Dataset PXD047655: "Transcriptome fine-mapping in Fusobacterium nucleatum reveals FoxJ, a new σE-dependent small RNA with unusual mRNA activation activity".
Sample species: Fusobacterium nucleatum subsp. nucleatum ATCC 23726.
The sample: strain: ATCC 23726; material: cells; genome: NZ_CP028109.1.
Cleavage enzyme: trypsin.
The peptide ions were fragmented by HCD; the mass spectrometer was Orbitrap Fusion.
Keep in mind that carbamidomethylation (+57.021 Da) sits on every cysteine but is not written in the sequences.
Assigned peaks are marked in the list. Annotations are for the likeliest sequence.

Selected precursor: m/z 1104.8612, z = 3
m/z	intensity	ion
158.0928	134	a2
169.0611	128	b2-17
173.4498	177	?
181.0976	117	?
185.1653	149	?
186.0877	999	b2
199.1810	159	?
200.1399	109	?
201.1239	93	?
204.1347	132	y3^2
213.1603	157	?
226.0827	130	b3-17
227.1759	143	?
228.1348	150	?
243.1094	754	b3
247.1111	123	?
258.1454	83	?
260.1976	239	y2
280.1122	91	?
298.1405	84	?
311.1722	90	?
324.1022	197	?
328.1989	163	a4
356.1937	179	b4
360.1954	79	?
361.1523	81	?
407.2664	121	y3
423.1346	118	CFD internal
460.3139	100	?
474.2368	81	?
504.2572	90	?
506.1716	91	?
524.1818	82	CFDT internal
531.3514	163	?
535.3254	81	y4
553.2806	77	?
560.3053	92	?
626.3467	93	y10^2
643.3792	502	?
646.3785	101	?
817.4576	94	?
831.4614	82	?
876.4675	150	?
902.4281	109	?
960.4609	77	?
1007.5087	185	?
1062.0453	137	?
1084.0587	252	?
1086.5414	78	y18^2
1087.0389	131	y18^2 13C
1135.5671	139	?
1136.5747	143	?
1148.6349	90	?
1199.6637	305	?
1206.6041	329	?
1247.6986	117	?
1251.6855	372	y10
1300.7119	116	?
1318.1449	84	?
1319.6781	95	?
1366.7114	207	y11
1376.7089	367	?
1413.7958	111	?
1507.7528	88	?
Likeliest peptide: NAGIYCFDTVYSDVNNLDGFRQEVQFIK, probability 90%
Modifications: only the fixed ones
Precursor error: +1.8 ppm
Intensity explained: 39%
Bond coverage: 9 of 27
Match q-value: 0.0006
Protein match: Citrate lyase subunit beta (citE, D5RB16)
Residues: 188-215
Taxon: Fusobacterium nucleatum
Residues the ladder does not order: N1-A2, Y5-V10, Y11-L17, G19-V24, I27-K28
Probably mixed in: LVM(+15.99)GGPMMGLAQMTEDATVIK, charge 2, m/z 1105.05; its peaks: 213.16 b2; 360.20 b3; 460.31 y4; 474.24 b5; 531.35 y5; 646.38 y6; 876.47 y8; 1007.51 y9; 1135.57 y10; 1206.60 y11; 1376.71 y13; 1507.75 y14